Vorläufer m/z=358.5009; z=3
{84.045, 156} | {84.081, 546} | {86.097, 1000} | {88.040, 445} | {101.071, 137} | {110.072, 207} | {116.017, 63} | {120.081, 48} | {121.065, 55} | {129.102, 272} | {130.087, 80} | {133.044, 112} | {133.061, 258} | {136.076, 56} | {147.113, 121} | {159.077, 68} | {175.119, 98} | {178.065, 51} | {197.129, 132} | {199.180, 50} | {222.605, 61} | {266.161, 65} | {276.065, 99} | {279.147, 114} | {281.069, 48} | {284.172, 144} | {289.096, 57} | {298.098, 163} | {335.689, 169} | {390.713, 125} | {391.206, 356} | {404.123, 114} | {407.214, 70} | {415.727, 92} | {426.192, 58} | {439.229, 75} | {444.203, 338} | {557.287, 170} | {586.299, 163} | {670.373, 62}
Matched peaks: 84.045 imm(Q-NH3), 84.081 imm(K-NH3), 86.097 imm(L/I), 88.040 a1, 101.071 imm(Q), 110.072 imm(H), 129.102 y1-H2O, 130.087 y1-NH3, 133.044 imm(C(cam)), 147.113 y1, 222.605 y3²⁺, 266.161 y2-H2O, 276.065 b2, 279.147 y4²⁺, 284.172 y2, 289.096 int. C(cam)Q, 298.098 int. C(cam)H, 335.689 y5²⁺, 391.206 y6-NH3²⁺, 404.123 b3, 426.192 y3-H2O, 444.203 y3, 557.287 y4, 670.373 y5
Peptide candidates: {"DC(cam)QLIC(cam)HK": "almost certain"}
PTMs: carbamidomethylation on C2 and carbamidomethylation on C6; Error: +1.4 ppm; Cleavages seen: 6 of 7; Measured neutral mass: 1072.481 Da

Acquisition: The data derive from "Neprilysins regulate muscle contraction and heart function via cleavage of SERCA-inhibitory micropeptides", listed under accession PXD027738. Taxonomy: Drosophila melanogaster. Sample conditions: material: third instar larvae; genotype: mef2-Gal4 > UAS-Nep4A::roGFP (muscle overexpression of GFP-tagged Nep4); treatment: bait: Nep4A::roGFP; extract: anti-GFP pull-down, on-bead tryptic digest. Protein cleavage by trypsin. The peptides were measured on Q Exactive.